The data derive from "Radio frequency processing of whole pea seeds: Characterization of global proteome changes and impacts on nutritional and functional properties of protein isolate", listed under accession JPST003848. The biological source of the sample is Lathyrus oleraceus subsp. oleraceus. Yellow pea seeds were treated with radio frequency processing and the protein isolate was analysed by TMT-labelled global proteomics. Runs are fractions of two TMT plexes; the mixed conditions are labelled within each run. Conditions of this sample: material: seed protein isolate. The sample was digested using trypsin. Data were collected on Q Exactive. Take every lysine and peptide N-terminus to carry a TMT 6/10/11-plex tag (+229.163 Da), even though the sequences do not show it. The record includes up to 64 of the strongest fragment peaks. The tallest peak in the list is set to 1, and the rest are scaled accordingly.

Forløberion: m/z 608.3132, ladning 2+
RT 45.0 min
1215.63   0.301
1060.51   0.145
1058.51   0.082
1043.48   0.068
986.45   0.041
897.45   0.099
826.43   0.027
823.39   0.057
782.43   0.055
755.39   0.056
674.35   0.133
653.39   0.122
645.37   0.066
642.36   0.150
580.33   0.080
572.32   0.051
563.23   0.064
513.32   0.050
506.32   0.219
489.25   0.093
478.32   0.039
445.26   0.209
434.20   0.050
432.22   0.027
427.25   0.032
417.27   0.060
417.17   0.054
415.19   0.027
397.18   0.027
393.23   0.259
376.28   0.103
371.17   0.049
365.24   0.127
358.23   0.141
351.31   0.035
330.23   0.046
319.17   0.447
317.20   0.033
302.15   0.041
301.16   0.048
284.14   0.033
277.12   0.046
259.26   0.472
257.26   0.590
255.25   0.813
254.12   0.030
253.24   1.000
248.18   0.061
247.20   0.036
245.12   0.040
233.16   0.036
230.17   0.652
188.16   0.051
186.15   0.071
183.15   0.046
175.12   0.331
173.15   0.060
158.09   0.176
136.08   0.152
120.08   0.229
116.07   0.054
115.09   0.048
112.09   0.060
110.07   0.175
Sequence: YLFEDGSR
Probability: 0.99
Monoisotopic mass: 1214.6134 Da
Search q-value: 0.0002
Assigned peaks:
- immonium R-NH3, 112.09
- immonium F, 120.08
- immonium Y, 136.08
- y1-NH3, 158.09
- y1, 175.12
- intact tag, 230.17
- y2-NH3, 245.12
- y3-H2O, 301.16
- y3-NH3, 302.15
- y3, 319.17
- a1, 365.24
- b1, 393.23
- y4-NH3, 417.17
- y4, 434.20
- a2, 478.32
- b2, 506.32
- b3, 653.39
- b4, 782.43
- y7, 823.39
- b5, 897.45